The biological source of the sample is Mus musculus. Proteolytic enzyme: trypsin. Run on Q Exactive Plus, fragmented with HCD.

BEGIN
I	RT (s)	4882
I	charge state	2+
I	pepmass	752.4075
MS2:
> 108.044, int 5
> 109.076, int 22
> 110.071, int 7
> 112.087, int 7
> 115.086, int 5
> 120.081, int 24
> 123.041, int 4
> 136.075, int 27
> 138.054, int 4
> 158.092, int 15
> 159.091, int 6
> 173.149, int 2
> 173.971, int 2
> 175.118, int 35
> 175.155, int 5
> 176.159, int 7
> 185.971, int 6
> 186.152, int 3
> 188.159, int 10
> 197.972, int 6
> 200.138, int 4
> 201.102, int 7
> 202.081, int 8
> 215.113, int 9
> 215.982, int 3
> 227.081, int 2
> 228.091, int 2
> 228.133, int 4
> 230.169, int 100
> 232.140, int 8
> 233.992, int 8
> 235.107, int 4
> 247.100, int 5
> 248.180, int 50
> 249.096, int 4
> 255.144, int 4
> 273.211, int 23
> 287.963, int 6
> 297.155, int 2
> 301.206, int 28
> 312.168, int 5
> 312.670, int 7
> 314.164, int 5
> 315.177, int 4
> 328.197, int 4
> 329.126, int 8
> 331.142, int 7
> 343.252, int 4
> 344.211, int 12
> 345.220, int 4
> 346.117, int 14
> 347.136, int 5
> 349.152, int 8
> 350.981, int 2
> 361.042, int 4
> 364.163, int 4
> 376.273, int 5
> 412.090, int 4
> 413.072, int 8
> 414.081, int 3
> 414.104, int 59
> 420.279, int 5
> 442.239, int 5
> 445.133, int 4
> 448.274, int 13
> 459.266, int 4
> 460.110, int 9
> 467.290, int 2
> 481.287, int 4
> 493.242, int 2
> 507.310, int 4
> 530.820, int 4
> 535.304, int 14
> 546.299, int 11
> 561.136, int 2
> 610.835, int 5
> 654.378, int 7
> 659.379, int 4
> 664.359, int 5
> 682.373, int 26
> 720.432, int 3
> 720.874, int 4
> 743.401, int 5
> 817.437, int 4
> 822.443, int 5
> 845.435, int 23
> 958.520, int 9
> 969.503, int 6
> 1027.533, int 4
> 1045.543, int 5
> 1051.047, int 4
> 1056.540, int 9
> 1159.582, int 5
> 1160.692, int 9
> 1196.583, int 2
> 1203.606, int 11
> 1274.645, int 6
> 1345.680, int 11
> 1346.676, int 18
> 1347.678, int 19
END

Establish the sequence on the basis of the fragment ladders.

With a charge of 2+, the precursor at m/z 752.4075 amounts to 1502.800 Da as a neutral molecule.

y-ion series, C-terminus onward, starting at 19.018 (water plus a proton):
y1 175.118: +156.100 = R
y2 232.140: +57.022 = G
y3 345.220: +113.080 = L/I
y4 459.266: +114.046 = N
y5 546.299: +87.033 = S
y6 659.379: +113.080 = L/I
y7 822.443: +163.064 = Y
y8 969.503: +147.060 = F
y9 1056.540: +87.037 = S
y10 1203.606: +147.066 = F
Delta mass, final y ion to intact peptide (MH+): 300.20 = A with the terminal +229.16

b series | from N-terminus | start H+ (1.007):
b1 301.206: +300.199 = A with the terminal +229.16
b2 448.274: +147.068 = F
b3 535.304: +87.030 = S
b4 682.373: +147.069 = F
b5 845.435: +163.062 = Y
b6 958.520: +113.085 = L/I
b7 1045.543: +87.023 = S
b8 1159.582: +114.039 = N
MH+ less water exceeds the last b ion by 326.22, corresponding to a gap that this step does not resolve

We match the spectrum to (tmt)-AFSFYLSNIGR, calculated mass 1502.808 Da. Caveat: nothing in these steps tells L from I.

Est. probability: 99%
Interpreted peaks: 230.169: cleaved tag; 175.118: y1; 301.206: b1; 136.075: imm. Y; 682.373: b4; 120.081: imm. F; 845.435: b5; 273.211: a1; 158.092: y1-NH3; 535.304: b3; 448.274: b2; 1203.606: y10; 546.299: y5; 215.113: y2-NH3; 958.520: b6; 1056.540: y9; 232.140: y2; 654.378: a4; 112.087: imm. R-NH3; 969.503: y8; 1045.543: b7; 420.279: a2; 1159.582: b8; 743.401: precursor-H2O^2+; 822.443: y7; 664.359: b4-H2O; 442.239: y4-NH3; 328.197: y3-NH3; 817.437: a5; 345.220: y3; 1027.533: b7-H2O; 659.379: y6; 507.310: a3; 459.266: y4